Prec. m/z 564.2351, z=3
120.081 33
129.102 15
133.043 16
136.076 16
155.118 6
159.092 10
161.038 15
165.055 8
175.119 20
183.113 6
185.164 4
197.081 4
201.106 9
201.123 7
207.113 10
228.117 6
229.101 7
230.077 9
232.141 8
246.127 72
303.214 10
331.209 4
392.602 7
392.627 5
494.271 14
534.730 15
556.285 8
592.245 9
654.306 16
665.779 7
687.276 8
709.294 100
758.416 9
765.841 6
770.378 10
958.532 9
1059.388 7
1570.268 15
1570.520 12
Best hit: C[Carbamidomethyl]ISFDSTGFC[Carbamidomethyl]YVGR and a sodium ion in place of a proton (+21.982 Da), position not fixed by the fragments
Chance of being right: 90%
Organism: Rattus norvegicus
Neutral mass: 1689.683 Da
Fragment assignments: 175.119: y1; 232.141: y2; 331.209: y3; 494.271: y4; 654.306: y5; 592.245: y10^2+; 665.779: y11^2+; 709.294: y12^2+; 765.841: y13^2+; 133.043: a1; 246.127: a2; 183.113: IS-18 internal; 201.123: IS internal; 120.081: imm. F; 136.076: imm. Y

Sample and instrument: The sample originates from Rattus norvegicus. Sample details: method: nanoLC-MS/MS, data-dependent acquisition, label-free. The sample was digested using trypsin.